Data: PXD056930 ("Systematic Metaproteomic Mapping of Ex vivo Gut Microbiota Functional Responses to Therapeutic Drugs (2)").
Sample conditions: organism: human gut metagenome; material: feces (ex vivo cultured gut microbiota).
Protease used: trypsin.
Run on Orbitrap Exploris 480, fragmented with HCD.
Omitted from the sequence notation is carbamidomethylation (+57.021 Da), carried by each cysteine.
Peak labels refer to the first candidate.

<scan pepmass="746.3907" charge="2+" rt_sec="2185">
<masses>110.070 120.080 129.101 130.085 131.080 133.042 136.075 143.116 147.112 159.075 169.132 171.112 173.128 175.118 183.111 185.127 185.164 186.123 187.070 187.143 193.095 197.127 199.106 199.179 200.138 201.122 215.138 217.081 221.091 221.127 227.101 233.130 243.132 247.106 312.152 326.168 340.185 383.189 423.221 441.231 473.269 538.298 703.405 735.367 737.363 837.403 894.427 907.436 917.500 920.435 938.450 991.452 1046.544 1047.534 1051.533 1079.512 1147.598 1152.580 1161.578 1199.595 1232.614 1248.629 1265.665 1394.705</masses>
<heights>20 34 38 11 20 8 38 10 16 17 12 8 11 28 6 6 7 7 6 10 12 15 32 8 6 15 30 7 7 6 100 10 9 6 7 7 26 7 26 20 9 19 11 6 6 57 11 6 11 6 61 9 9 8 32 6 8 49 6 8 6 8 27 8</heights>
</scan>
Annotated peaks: 175.118 y1 +R | 538.298 y4 +YIS | 837.403 y7 +PSD | 938.450 y8 +T | 1051.533 y9 +I | 1152.580 y10 +T | 1265.665 y11 +I | 1394.705 y12 +E | 227.101 b2 +PE | 340.185 b3 +I | 441.231 b4 +T | 920.435 y8-H2O | 1248.629 y11-NH3 | 423.221 b4-H2O | 199.106 a2 | 173.128 internal-IS-CO | 183.111 internal-IS-H2O | 187.143 internal-IT-CO | 197.127 internal-IT-H2O | 201.122 internal-IS | 215.138 internal-IT | 243.132 internal-EI | 136.075 Imm-Y
Proposed peptide: PEITITPSDYISR, 99%
Mods: none | Calculated mass: 1490.7617 Da | Error: +3.5 ppm | Explained intensity: 60% | Precursor neutral mass: 1490.767 Da | Stretches of unproven order: P7-D9, Y10-S12